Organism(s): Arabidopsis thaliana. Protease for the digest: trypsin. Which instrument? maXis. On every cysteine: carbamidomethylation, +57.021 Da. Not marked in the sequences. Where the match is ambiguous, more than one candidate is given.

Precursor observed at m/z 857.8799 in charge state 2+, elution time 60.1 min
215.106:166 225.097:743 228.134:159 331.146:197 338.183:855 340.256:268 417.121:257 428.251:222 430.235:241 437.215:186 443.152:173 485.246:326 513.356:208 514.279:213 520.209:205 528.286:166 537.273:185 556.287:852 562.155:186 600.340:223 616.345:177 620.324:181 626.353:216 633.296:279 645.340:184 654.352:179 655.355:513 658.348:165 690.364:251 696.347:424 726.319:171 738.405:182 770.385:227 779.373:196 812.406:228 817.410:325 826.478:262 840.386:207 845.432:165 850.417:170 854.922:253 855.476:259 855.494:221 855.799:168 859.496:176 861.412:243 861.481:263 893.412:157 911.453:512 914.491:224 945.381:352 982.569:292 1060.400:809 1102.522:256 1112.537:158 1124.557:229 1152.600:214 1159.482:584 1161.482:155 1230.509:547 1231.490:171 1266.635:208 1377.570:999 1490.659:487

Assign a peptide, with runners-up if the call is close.
SHIFAVN[Deamidated]MFDDFDR [near certain, 99%]

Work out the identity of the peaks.
y3 437.215 | y7 945.381 | y8 1060.400 | y9 1159.482 | y10 1230.509 | y11 1377.570 | y12 1490.659 | b2 225.097 | b3 338.183 | b4 485.246 | b5 556.287 | b6 655.355 | b7 770.385

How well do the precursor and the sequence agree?
m/z (calc) = 857.8801; error = -0.3 ppm.

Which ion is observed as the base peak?
What appears at m/z 1377.570 is y11, namely the last 11 residues (FAVNMFDDFDR), charge 1+.

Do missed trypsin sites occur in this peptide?
The peptide contains none.

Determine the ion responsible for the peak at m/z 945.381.
The ion observed at m/z 945.381 is y7. It represents the last 7 residues (MFDDFDR), charge 1+.